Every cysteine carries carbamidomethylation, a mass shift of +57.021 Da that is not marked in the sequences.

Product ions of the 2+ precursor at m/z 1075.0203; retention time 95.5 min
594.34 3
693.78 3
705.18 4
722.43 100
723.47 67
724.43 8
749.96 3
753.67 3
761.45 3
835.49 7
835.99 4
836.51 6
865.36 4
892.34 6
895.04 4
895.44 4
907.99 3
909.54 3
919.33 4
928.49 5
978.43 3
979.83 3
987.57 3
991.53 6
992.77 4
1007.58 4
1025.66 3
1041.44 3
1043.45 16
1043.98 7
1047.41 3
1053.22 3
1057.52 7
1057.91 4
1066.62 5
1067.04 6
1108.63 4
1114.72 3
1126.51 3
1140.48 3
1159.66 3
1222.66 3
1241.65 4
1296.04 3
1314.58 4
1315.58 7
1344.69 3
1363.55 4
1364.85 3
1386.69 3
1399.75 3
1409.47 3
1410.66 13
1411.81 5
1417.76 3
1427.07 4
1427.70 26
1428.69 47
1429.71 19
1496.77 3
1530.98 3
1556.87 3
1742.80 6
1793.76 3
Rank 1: M(ox)PYWEGQSYGVIPPGINPK (0.90)
Molecular formula: C100H145N23O28S
Precursor mass error: -4.2 ppm
Intensity explained: 34%
Cleavages seen: 5 of 18
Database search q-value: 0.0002
Protein: ferredoxin--NADP(+) reductase (AB1Y20_018307, A0AB34JQG2)
Protein positions: 108-126
Organism: Prymnesium parvum
Precursor neutral mass: 2148.026 Da
Annotation: y7 at 722.43, y8 +I at 835.49, y10 +GV at 991.53, y12 +SY at 1241.65, b4 at 594.34, b11 at 1314.58, b12 +I at 1427.70, b8-NH3 at 978.43, b9-H2O at 1140.48, b12-NH3 at 1410.66, b12-NH3 isotope at 1411.81

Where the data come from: The sample is from Prymnesium parvum. Sample details: strain: 12B1; material: lyophilized cell pellet; extract: tryptic peptides (urea/SDS lysate). Protease: trypsin. Instrument: Orbitrap Fusion; fragmentation: CID. Expect fragment mass errors of up to 0.5 m/z.